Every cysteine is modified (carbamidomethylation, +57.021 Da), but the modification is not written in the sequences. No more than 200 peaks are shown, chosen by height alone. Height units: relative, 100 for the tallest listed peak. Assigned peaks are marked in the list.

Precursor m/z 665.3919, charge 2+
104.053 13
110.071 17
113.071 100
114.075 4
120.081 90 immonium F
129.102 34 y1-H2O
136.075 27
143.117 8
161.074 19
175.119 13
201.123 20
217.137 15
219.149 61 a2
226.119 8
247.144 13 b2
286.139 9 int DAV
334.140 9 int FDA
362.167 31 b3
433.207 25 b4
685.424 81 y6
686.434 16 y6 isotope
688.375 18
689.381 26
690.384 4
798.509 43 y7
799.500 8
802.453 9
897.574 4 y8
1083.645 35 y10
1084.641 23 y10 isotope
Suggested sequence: VFDAVLPLLNTK, probability 90%
Mods: none
Theoretical neutral mass: 1328.7704 Da
From protein: NADPH-dependent curcumin/dihydrocurcumin reductase (curA, Q88K17)
Species: Pseudomonas putida
Precursor neutral mass: 1328.769 Da

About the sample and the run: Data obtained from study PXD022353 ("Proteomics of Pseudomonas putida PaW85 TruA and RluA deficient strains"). The sample comes from Pseudomonas putida KT2440. Experimental condition: strain: PaW85 (KT2440 isogenic); material: whole cells; genotype: truA deletion; medium: M9 glucose + casamino acids; time: mid-log phase. The sample was digested using trypsin. Mass spectrometer: LTQ Orbitrap XL.